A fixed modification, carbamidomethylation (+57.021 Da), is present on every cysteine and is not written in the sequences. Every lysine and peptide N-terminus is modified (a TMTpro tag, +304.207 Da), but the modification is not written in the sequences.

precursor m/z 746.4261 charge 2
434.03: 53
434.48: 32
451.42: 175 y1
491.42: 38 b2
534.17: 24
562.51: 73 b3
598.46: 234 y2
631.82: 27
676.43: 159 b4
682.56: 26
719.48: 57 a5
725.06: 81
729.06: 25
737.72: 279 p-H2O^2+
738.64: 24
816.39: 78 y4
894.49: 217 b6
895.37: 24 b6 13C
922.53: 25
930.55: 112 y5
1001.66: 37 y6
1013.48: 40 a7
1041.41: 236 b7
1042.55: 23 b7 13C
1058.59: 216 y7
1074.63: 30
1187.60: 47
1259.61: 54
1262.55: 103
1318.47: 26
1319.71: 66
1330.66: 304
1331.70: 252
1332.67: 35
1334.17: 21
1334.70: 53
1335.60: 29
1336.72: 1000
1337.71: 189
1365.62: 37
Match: EGANAFFK
Match probability: 0.99
Mass error: -0.1 ppm
Backbone bonds with an ion: 6 of 7
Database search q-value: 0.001
From protein: ADP/ATP translocase 1 (Slc25a4, P48962)
Precursor neutral mass: 1490.838 Da

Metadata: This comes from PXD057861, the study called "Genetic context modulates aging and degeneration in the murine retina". The sample material stems from Mus musculus. Sample conditions: material: retina; mixed conditions: nine mouse strains at 4, 12 and 18 months, both sexes, plus pooled carrier channel. Digestion enzyme: trypsin. Fragmentation by CID; spectra measured on Orbitrap Eclipse. Fragment masses are of low resolution, good to about 0.5 m/z.